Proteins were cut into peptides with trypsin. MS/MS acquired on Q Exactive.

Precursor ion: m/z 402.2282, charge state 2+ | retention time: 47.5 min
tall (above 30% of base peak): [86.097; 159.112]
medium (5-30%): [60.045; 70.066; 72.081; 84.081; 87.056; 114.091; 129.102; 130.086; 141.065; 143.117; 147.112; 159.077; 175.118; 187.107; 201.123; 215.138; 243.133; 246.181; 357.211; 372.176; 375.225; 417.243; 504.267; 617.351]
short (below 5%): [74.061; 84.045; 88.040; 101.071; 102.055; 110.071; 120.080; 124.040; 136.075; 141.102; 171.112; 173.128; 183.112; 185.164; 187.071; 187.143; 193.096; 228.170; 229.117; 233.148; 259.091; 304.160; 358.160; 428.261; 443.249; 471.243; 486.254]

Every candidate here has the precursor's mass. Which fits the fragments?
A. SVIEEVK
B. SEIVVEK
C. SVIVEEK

(A)
In terms of matched b and y ions, the counts are 6 for A, 2 for B and 4 for C.

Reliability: 99%
Fragment assignments:
m/z 60.045: a1+
m/z 72.081: immonium V
m/z 84.045: immonium E-H2O
m/z 84.081: immonium K-NH3
m/z 86.097: immonium L/I
m/z 102.055: immonium E
m/z 129.102: y1-H2O+
m/z 130.086: y1-NH3+
m/z 147.112: y1+
m/z 159.112: a2+
m/z 187.107: b2+
m/z 201.123: internal-EV-CO
m/z 215.138: internal-IE-CO
m/z 228.170: y2-H2O+
m/z 229.117: internal-EV
m/z 243.133: internal-IE
m/z 246.181: y2+
m/z 259.091: internal-EE
m/z 357.211: y3-H2O+
m/z 358.160: internal-EEV
m/z 372.176: internal-IEE
m/z 375.225: y3+
m/z 471.243: internal-VIEE
m/z 486.254: y4-H2O+
m/z 504.267: y4+
m/z 617.351: y5+